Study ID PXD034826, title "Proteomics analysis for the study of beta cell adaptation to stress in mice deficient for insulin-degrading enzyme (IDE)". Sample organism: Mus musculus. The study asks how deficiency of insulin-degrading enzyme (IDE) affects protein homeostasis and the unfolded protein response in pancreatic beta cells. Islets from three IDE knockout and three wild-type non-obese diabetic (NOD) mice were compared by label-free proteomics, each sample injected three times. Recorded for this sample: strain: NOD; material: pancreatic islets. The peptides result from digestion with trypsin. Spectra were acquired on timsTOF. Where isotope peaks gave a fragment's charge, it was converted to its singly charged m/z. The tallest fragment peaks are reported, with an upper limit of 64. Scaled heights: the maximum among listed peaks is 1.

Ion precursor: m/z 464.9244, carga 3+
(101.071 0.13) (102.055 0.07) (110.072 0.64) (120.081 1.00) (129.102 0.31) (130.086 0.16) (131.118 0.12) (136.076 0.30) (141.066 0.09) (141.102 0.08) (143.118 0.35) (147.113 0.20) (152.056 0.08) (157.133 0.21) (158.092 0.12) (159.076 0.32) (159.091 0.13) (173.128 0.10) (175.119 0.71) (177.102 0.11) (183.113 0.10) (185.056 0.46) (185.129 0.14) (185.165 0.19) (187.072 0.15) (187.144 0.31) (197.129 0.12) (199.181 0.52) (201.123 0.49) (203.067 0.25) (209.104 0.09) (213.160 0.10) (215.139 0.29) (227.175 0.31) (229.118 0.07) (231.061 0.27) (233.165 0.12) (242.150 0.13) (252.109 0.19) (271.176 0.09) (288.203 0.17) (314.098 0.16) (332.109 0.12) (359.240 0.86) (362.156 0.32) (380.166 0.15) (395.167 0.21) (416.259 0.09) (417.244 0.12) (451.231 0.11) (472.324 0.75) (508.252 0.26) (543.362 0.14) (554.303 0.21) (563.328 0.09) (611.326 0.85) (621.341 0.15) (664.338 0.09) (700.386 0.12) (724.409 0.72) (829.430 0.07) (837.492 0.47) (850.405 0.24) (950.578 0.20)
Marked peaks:
110.072: immonium H
158.092: y1-NH3
159.076: a2
175.119: y1
187.072: b2
271.176: y2-NH3
288.203: y2
359.240: y3
395.167: b4
472.324: y4
508.252: b5
543.362: y5
621.341: b6
850.405: b8
Best match: DAAHLLNDALAIR, 99%
Mods: none; Formula: C60H101N19O19; Precursor error: -0.5 ppm; Intensity explained: 30%; Bonds covered: 9 of 12; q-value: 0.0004; From protein: Kinesin light chain 2 (Klc2, O88448); Position in protein: 257-269; Taxon: Mus musculus; Precursor neutral mass: 1391.751 Da; Residues whose order the peaks leave open: D1-A2, A3-H4, N7-D8